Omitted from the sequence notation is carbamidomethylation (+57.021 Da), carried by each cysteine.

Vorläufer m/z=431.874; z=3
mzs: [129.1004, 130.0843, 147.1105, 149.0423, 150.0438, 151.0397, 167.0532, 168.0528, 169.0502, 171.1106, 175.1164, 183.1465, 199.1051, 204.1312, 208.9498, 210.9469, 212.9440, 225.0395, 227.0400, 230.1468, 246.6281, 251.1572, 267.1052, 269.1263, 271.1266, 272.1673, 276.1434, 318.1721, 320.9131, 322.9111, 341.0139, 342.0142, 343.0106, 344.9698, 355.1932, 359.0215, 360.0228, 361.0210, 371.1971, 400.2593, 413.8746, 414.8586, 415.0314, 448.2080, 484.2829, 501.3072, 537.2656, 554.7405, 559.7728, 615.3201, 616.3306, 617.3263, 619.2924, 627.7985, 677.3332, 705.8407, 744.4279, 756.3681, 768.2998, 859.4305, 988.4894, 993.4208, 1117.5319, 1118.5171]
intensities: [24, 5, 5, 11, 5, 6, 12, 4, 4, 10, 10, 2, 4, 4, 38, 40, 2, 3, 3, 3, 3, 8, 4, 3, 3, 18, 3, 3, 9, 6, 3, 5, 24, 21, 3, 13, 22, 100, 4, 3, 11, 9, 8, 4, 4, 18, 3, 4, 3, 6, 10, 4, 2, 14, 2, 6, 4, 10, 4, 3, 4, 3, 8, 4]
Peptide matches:
1. KCHVYTM[+15.9949]GPGK 0.90
Mods: oxidation on M7
Chemical formula: C55H88N16O16S2
Theoretical neutral mass: 1292.6006 Da
Cleavages seen: 3 of 10
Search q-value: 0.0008
Neutral mass: 1292.600 Da
Fragment ions:
- 147.1105: y(1)
- 204.1312: y(2)
- 993.4208: b(8)
- 130.0843: y(1)-17
- 271.1266: b(2)-18

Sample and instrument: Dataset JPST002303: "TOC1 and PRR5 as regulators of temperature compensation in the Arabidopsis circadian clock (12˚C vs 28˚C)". The sample comes from Arabidopsis thaliana. Proteolysis was carried out with trypsin. MS/MS on Orbitrap Exploris 480, fragmentation by HCD.